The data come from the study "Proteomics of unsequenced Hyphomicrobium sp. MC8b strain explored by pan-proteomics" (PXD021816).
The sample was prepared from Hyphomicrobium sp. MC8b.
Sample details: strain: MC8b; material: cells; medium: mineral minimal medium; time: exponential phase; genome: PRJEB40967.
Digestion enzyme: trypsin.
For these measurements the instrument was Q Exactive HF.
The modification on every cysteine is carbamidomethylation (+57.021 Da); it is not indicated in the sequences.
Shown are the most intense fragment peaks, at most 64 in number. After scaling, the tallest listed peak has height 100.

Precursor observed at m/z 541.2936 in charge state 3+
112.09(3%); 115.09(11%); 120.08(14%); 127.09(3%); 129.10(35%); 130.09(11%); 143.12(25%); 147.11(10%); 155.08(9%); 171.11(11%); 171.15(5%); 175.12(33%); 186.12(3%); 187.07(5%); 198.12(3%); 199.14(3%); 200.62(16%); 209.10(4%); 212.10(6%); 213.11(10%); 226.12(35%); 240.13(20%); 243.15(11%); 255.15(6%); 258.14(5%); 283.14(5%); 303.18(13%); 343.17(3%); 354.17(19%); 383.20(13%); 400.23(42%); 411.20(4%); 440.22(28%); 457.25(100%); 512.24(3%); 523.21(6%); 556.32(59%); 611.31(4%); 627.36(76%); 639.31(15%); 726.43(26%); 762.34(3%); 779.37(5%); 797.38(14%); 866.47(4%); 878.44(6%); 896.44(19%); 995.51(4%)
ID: EKPQQGEVVAVGPGAR, 0.99
Mods: none; Formula: C69H116N22O23; Error: +0.4 ppm; Explained intensity: 80%; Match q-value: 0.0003; Residues the ladder does not order: E1-K2, P3-Q5, G6-E7, G14-A15
Peak identities: 457.25 = y5+; 627.36 = y7+; 556.32 = y6+; 400.23 = y4+; 226.12 = int(PQ); 175.12 = y1+; 440.22 = y5-NH3+; 726.43 = y8+; 143.12 = int(VA-CO); 240.13 = b2-H2O+; 896.44 = b8+; 200.62 = y4++; 639.31 = int(PQQGEV); 797.38 = b7+; 383.20 = y4-NH3+; 303.18 = y3+; 171.11 = int(VA); 155.08 = int(GP); 878.44 = b8-H2O+; 212.10 = int(GPG); 187.07 = int(GE); 283.14 = int(GPGA); 779.37 = b7-H2O+; 258.14 = b2+; 171.15 = int(VV-CO); 411.20 = int(PQQG); 611.31 = b5+; 995.51 = b9+; 198.12 = int(PQ-CO); 127.09 = int(GP-CO); 199.14 = int(VV); 112.09 = immonium R-NH3